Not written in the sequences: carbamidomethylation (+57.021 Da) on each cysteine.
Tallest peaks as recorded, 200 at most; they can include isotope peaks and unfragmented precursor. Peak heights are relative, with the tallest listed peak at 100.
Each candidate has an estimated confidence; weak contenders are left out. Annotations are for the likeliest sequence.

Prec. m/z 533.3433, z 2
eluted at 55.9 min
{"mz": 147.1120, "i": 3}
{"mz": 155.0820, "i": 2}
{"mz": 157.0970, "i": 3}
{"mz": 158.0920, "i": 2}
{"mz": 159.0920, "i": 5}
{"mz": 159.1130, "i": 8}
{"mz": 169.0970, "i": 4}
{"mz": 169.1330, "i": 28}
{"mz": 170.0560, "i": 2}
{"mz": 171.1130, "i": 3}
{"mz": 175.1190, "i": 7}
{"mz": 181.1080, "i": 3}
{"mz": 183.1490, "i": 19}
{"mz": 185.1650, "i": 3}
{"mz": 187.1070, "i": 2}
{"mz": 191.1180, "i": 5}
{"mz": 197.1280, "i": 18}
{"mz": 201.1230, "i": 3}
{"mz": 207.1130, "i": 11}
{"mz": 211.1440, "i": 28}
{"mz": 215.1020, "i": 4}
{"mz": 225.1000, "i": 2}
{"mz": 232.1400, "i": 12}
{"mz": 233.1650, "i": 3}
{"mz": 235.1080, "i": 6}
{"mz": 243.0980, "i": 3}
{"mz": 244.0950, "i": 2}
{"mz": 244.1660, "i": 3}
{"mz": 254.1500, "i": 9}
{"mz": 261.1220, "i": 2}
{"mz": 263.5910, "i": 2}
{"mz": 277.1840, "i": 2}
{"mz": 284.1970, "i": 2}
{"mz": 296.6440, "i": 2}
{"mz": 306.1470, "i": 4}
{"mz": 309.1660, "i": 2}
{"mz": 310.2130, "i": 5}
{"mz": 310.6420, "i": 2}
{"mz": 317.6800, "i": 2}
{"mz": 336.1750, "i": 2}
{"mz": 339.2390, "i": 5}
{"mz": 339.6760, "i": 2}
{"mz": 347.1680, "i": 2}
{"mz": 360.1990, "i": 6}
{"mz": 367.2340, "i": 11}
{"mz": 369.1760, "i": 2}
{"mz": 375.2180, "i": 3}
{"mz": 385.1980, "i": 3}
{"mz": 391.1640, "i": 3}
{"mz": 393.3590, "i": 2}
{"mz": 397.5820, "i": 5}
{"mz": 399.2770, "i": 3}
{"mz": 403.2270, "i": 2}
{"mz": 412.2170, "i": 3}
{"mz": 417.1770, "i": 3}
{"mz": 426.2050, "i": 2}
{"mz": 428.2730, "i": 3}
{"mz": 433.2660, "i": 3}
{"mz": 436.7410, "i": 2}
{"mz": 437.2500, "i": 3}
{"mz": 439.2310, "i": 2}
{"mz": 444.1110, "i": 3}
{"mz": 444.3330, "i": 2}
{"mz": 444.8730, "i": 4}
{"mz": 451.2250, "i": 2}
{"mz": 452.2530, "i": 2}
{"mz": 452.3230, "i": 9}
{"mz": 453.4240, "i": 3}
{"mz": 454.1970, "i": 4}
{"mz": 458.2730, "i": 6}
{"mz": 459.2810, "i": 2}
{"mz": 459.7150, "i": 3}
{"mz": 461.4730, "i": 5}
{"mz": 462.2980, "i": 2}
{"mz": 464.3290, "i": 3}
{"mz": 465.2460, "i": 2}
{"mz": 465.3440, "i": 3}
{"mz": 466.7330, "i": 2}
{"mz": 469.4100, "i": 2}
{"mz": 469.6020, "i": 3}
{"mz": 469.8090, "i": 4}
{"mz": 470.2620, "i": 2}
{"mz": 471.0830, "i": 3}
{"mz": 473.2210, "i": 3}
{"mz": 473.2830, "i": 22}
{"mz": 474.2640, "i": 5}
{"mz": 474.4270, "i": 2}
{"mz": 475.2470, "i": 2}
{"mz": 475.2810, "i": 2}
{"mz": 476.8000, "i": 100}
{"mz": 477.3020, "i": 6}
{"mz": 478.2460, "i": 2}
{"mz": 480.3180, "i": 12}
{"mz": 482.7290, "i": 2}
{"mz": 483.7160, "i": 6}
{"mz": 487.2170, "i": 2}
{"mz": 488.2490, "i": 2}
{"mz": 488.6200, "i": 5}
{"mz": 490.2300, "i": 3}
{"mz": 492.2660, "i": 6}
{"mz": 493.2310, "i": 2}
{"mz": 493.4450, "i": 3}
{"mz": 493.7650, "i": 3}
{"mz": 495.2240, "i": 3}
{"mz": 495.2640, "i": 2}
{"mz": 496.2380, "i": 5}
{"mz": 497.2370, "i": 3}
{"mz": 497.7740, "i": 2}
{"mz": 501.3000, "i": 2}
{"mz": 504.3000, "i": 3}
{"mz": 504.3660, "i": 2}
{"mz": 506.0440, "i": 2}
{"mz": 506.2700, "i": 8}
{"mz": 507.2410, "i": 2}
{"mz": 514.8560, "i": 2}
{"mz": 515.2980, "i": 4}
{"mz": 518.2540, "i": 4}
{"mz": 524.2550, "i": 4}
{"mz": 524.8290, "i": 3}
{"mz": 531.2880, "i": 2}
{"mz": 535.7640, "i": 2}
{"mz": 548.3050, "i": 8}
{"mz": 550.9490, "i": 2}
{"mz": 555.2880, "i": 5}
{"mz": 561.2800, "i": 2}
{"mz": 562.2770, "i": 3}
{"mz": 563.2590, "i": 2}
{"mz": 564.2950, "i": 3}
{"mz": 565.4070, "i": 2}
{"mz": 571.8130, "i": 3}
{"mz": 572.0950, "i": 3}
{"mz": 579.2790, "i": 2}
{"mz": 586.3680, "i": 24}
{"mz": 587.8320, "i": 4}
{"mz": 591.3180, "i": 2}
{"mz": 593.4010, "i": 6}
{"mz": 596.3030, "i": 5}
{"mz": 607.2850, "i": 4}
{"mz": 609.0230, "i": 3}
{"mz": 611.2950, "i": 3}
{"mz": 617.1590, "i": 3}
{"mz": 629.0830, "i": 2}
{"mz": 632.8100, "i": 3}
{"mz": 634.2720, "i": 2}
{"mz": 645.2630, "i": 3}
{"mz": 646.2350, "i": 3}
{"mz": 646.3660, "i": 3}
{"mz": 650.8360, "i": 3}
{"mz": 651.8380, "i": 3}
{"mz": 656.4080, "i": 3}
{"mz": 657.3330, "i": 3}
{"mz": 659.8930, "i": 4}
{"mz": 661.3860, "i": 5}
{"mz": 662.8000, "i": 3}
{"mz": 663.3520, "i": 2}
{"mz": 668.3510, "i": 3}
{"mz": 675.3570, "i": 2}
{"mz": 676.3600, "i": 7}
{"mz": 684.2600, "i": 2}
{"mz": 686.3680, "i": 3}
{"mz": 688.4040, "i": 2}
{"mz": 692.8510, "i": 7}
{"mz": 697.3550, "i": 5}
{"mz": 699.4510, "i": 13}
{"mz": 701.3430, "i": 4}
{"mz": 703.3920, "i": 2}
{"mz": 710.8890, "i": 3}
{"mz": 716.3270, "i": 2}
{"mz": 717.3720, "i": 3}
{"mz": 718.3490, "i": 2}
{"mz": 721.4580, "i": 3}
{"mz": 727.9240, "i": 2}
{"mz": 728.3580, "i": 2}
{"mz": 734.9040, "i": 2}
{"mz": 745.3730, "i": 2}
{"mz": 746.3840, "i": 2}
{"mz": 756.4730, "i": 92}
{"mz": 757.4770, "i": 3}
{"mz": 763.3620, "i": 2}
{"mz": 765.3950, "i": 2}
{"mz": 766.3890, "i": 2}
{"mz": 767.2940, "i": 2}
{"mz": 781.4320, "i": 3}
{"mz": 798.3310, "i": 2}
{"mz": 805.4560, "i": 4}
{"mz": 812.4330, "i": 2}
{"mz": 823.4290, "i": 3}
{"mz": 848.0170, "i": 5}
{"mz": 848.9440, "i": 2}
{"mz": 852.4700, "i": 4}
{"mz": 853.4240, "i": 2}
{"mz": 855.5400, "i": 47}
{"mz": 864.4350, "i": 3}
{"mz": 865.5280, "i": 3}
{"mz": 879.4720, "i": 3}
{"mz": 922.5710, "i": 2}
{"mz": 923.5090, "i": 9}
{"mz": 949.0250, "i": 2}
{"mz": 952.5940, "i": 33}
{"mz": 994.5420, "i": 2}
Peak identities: 157.0970 -> int(VG), 158.0920 -> y1-NH3, 169.1330 -> int(PV-CO), 171.1130 -> int(GL), 175.1190 -> y1, 183.1490 -> a2, 197.1280 -> int(PV), 211.1440 -> b2, 232.1400 -> y2, 254.1500 -> int(PVG), 284.1970 -> int(GLL), 310.2130 -> b3, 339.2390 -> a4, 360.1990 -> y3, 367.2340 -> b4, 428.2730 -> y8^2, 452.3230 -> a5, 473.2830 -> y4, 476.8000 -> y9^2, 477.3020 -> y9^2 M+1, 480.3180 -> b5, 524.8290 -> p-NH3^2, 565.4070 -> a6, 586.3680 -> y5, 593.4010 -> b6, 699.4510 -> y6, 756.4730 -> y7, 757.4770 -> y7 M+1, 855.5400 -> y8, 952.5940 -> y9
Possible identities:
1. IPVGLLLQGR - very high
Molecular formula: C49H88N14O12
Theoretical neutral mass: 1064.6706 Da
Bond coverage: 9 of 9
Source protein: Serine/threonine-protein phosphatase (TGME49_311310, A0A125YWN8)
Position in protein: 461-470
Organism: Toxoplasma gondii
Order not fixed by the main ion series: none

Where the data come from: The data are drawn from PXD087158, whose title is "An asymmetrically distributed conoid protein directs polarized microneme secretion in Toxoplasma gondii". Taxon: Toxoplasma gondii ME49. Sample conditions: extract: streptavidin enrichment of biotinylated proteins, in-gel tryptic digest. The proteins underwent trypsin digestion.